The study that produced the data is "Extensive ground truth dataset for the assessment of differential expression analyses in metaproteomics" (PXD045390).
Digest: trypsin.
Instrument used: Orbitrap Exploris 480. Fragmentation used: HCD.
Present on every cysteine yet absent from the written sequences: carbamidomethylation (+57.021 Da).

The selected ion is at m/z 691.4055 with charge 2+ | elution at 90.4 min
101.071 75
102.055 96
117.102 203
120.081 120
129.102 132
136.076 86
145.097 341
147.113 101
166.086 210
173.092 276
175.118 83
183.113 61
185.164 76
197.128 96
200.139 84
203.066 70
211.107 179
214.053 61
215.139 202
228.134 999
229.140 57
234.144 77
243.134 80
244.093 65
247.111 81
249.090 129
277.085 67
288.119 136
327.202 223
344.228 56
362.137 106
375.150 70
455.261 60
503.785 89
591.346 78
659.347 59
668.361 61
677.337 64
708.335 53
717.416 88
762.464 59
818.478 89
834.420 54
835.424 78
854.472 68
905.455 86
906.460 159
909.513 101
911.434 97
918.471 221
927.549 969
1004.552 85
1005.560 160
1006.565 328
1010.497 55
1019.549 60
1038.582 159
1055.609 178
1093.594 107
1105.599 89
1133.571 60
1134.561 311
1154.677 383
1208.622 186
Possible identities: {"VQVQPLSQLELK": "90%"}
Monoisotopic mass: 1380.7977 Da
Bond coverage: 5 of 11
Observed mass: 1380.796 Da
Marked peaks: 147.11 = y1 +K, 717.42 = y6, 927.55 = y8 +PL, 1055.61 = y9 +Q, 1154.68 = y10 +V, 228.13 = b2 +VQ, 327.20 = b3 +V, 455.26 = b4 +Q, 129.10 = y1-18, 1038.58 = y9-17, 211.11 = b2-17, 200.14 = a2, 668.36 = internal PLSQLE, 101.07 = imm Q, 102.06 = imm E, 229.14 = b2 13C
Probable second peptide in the scan: M[+15.9949]ETWNLTTLTR (2+, m/z 691.34): 175.12 = y1, 277.09 = b2, 591.35 = y5, 818.48 = y7, 1004.55 = y8, 1105.60 = y9